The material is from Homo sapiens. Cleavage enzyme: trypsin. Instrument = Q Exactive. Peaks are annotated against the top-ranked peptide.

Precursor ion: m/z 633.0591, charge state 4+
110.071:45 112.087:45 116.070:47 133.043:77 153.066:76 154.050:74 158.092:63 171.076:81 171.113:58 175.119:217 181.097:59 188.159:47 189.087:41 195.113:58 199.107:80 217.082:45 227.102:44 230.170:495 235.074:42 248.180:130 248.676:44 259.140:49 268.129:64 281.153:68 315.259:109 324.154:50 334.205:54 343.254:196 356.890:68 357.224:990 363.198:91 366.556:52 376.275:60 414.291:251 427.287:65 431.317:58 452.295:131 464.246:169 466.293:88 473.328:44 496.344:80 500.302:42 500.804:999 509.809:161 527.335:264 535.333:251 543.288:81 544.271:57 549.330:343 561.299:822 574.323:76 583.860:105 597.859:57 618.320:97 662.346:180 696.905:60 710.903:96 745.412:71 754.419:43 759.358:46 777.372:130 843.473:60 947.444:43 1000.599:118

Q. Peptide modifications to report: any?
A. Yes: a TMT 6/10/11-plex tag on the N-terminus, carbamidomethylation on C3, a TMT 6/10/11-plex tag on K4, phosphorylation on S5 and oxidation on M11.

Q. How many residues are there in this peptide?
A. Residues: 18.

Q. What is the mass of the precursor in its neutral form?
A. 2528.207 Da [(m/z − 1.00728) × 4].

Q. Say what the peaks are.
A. 112.09 -> imm(R-NH3) | 133.04 -> imm(C(cam)) | 158.09 -> y1-NH3 | 171.08 -> internal-TS-H2O | 171.11 -> internal-TP-CO | 175.12 -> y1 | 181.10 -> internal-TP-H2O | 189.09 -> internal-TS | 195.11 -> internal-PP | 199.11 -> internal-TP | 217.08 -> internal-ES | 227.10 -> internal-PE | 230.17 -> intact tag | 235.07 -> internal-SM(+15.99) | 259.14 -> y2-NH3 | 281.15 -> y5 2+ | 315.26 -> a1 | 324.15 -> internal-PPE | 343.25 -> b1 | 363.20 -> y3 | 414.29 -> b2 | 464.25 -> y4 | 466.29 -> b4 2+ | 500.80 -> b5-H3PO4 2+ | 543.29 -> y5-H2O | 544.27 -> y5-NH3 | 549.33 -> b6-H3PO4 2+ | 561.30 -> y5 | 574.32 -> b3 | 597.86 -> b7-H3PO4 2+ | 662.35 -> y6 | 710.90 -> b9-H3PO4 2+ | 754.42 -> b10-H3PO4 2+ | 759.36 -> y7-H2O | 777.37 -> y7 | 947.44 -> y9-CH4SO | 1000.60 -> b5-H3PO4

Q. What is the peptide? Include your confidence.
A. (+229.16)-IAC(+57.02)K(+229.16)S(+79.97)PPPESM(+15.99)DTPTSTR
How sure: 0.99

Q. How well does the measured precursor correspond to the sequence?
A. m/z calculated: 633.0587. Resulting error: +0.6 ppm.

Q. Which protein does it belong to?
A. Proliferation marker protein Ki-67 (MKI67, P46013), residues 2101 to 2118.